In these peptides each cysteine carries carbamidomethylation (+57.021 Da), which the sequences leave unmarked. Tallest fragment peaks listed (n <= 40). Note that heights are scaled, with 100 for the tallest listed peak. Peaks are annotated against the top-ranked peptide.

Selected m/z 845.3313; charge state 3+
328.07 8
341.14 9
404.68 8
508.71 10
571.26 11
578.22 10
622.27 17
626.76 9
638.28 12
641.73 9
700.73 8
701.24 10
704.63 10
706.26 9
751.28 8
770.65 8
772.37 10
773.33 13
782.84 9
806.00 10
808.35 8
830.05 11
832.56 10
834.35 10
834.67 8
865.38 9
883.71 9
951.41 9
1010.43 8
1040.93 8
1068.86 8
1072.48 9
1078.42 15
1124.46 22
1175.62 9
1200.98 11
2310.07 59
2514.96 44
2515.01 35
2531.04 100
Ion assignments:
622.27 y4
808.35 y5
404.68 y5++
865.38 y6
1124.46 y9
626.76 y10++
751.28 b6
641.73 b11++
1200.98 y20-H2O++
328.07 b3-NH3
Best hit: DNDKYDGNCAEQDGSGWWM[+15.9949]NR - 90%
Formula: C103H144N32O40S2 | Theoretical neutral mass: 2532.9659 Da | Precursor error: +2.4 ppm | Bonds covered: 6 of 20 | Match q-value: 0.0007 | Protein: Fibrinogen gamma chain (fgg, A0A8D0CT84) | Measured neutral mass: 2532.972 Da | Stretches of unproven order: D1-D6, G7-E11, D13-S15, W18-R21

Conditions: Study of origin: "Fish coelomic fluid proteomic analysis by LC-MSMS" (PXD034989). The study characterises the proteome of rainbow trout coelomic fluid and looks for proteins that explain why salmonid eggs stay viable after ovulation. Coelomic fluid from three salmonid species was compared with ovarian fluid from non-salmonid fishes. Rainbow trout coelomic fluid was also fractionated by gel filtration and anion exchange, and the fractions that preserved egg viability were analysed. Cleavage enzyme: trypsin. The experiment used timsTOF Pro as its mass spectrometer.